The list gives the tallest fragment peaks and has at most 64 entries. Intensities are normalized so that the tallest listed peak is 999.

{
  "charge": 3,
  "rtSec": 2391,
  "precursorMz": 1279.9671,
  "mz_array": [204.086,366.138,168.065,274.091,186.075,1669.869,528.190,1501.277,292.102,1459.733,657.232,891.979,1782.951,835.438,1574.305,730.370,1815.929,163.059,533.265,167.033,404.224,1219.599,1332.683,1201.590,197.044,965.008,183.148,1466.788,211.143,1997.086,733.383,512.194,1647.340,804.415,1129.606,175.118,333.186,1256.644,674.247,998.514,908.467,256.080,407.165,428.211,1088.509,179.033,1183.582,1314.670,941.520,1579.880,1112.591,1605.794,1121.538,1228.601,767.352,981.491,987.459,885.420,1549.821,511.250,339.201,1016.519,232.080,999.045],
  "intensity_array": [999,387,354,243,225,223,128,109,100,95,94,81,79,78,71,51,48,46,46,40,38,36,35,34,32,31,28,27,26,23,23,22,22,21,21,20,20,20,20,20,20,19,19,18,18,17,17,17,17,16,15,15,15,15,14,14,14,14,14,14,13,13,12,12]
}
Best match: EANLTSSVTILPLPLQNATVEAGTR with an N-glycan of about 1241 Da, composition not settled, taking the precursor as the M+1 isotope peak (prob. 0.90)
Annotation:
168.065 oxonium HexNAc-2H2O
175.118 y1
183.148 LP-CO internal
186.075 oxonium HexNAc-H2O
204.086 oxonium HexNAc
211.143 LP internal
333.186 y3
339.201 PLQ internal
366.138 oxonium HexHexNAc
404.224 y4
428.211 b4
511.250 b5-H2O
512.194 oxonium HexHexNAcFuc
528.190 oxonium Hex2HexNAc
533.265 y5
733.383 y7
804.415 y8
885.420 b9-H2O
998.514 b10-H2O
1016.519 b10
1129.606 b11
1256.644 y12
1466.788 y14
1501.277 Y2(2+)
1574.305 Y2+Fuc(2+)
1579.880 y15

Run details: Digestion enzyme: trypsin. Fragmentation by HCD.